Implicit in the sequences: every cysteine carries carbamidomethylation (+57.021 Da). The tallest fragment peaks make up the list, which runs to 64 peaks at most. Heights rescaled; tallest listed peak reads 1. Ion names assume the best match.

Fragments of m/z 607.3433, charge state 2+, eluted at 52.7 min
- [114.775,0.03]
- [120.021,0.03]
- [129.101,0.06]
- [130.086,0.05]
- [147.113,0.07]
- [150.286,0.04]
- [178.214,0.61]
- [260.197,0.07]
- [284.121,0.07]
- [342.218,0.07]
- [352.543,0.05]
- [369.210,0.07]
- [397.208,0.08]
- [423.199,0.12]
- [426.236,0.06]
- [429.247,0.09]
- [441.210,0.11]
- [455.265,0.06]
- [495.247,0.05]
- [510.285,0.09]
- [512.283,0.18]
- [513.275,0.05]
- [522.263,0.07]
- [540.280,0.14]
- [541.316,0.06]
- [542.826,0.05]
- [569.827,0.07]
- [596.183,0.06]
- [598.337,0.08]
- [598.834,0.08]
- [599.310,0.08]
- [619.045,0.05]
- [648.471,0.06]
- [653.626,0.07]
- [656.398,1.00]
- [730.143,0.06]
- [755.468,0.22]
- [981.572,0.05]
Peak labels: 147.113 y1; 260.197 y2; 656.398 y6; 755.468 y7; 542.826 y9^2; 129.101 y1-H2O; 130.086 y1-NH3; 441.210 b3-H2O; 540.280 b4-H2O; 598.337 parent-H2O^2; 598.834 parent-NH3^2; 397.208 int PADL; 429.247 int SK[+114.0429]V
Peptide candidates:
* ESK[+114.0429]VPADLLK (confidence 99%)
Modifications: a diglycine remnant of ubiquitin on K3
Chemical formula: C53H92N14O18
Calculated monoisotopic mass: 1212.6714 Da
Precursor error: +0.5 ppm
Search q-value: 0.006
Protein match: DNA-dependent protein kinase catalytic subunit (PRKDC, P78527)
Species: Homo sapiens

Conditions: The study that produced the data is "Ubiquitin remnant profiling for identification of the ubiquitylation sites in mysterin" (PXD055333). Organism(s): Homo sapiens. Sample conditions: strain: HEK293T; material: cells; genotype: mysterin RING finger mutant (H4014N) overexpression; extract: K-ε-GG ubiquitin remnant peptide enrichment. The proteins underwent trypsin digestion. The spectra come from Orbitrap Fusion Lumos, and fragmentation was by HCD.